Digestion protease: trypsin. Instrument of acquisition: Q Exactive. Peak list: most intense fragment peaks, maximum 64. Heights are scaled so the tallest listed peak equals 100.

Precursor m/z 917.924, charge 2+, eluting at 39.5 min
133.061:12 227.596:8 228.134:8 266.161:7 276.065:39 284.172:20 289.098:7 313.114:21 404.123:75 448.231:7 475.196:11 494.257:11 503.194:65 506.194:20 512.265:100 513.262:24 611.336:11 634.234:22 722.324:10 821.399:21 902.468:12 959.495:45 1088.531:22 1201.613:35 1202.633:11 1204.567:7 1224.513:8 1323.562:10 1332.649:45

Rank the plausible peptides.
1) DC(+57.02)QVMIEGPGHVPMHK | 99%

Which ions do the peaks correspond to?
y4: 512.265
b3: 404.123
b4: 503.194
y12: 1332.649
y9: 959.495
b2: 276.065
y11: 1201.613
b5: 634.234
y10: 1088.531
y2: 284.172
y8: 902.468
y5: 611.336
y4-H2O: 494.257
a4: 475.196
b11: 1224.513
int(QV): 228.134
int(C(+57.02)Q): 289.098
y2-H2O: 266.161

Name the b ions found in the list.
b2, b3, b4, b5 and b11.